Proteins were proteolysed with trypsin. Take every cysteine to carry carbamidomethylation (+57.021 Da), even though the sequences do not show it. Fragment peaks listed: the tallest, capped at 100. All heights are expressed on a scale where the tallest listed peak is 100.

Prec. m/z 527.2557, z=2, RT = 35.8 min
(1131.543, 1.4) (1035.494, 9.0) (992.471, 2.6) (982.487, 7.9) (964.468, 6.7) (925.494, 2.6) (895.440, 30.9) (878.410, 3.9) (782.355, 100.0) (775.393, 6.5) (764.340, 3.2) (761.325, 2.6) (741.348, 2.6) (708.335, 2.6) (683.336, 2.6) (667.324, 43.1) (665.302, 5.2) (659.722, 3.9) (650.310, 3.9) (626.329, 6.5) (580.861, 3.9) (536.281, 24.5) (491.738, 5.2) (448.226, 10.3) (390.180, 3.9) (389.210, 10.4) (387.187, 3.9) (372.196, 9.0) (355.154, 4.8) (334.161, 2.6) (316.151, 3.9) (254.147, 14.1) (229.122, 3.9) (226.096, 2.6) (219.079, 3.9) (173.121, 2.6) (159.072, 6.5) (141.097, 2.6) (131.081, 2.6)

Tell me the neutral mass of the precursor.
Using (m/z − 1.00728) × 2, the mass is 1052.497 Da.

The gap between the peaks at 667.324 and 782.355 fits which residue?
The observed gap, 115.031, agrees with the residue mass of aspartate (D), 115.027.

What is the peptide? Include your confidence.
ASLDMFNQK
Confidence: 99%

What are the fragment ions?
131.081 is a2, 159.072 is b2, 229.122 is int LD, 254.147 is b3-H2O, 316.151 is int SLD, 334.161 is y5^2, 372.196 is y3-NH3, 387.187 is b4, 389.210 is y3, 390.180 is int FNQ, 448.226 is y7^2, 491.738 is y8^2, 536.281 is y4, 650.310 is y5-NH3, 665.302 is b6, 667.324 is y5, 761.325 is b7-H2O, 764.340 is y6-H2O, 782.355 is y6, 878.410 is y7-NH3, 895.440 is y7, 964.468 is y8-H2O, 982.487 is y8

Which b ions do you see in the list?
b2, b4 and b6.

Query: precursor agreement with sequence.
The error is +0.7 ppm, given a calculated m/z of 527.2553.